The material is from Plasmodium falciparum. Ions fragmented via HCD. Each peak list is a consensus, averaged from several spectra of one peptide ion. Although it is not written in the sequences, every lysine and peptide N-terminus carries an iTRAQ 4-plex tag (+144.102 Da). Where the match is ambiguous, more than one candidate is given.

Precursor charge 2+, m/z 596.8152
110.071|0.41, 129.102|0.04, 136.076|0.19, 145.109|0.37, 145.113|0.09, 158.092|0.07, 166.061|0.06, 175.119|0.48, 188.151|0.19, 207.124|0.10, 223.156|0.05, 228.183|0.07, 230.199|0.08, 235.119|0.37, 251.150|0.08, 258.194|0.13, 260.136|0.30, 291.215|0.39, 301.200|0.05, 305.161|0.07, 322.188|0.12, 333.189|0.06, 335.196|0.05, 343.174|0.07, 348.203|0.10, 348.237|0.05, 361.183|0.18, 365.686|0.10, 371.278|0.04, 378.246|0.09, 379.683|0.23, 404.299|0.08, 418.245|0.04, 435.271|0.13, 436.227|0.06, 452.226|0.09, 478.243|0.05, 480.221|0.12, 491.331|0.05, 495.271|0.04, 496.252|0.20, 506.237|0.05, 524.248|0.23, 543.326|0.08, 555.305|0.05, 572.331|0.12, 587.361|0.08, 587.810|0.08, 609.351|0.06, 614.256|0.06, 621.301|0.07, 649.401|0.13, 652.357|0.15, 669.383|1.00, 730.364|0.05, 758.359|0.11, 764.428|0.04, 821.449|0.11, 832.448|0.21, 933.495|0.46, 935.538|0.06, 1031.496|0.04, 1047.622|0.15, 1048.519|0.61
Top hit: DTYPHLFR
Match confidence: very high, 99%
Other contenders: none
Modified residues: only the fixed ones; Calculated monoisotopic mass: 1191.6158 Da; Cleavages seen: 7 of 7; Order not fixed by the main ion series: none
Peaks accounted for:
669.383,y5
175.119,y1
933.495,y7
110.071,Imm-H
235.119,PH internal
145.109,intact tag
260.136,b1
379.683,b5(2+)
524.248,b3
832.448,y6
496.252,a3
136.076,Imm-Y
361.183,b2
652.357,y5-NH3
435.271,y3
572.331,y4
322.188,y2
758.359,b5
207.124,PH-CO internal
348.203,PHL internal
251.150,HL internal
587.810,precursor-H2O(2+)
158.092,y1-NH3
305.161,y2-NH3
621.301,b4
343.174,b2-H2O
333.189,a2
436.227,b6(2+)
335.196,y5(2+)
730.364,a5
506.237,b3-H2O
555.305,y4-NH3
223.156,HL-CO internal
418.245,y3-NH3
495.271,PHLF internal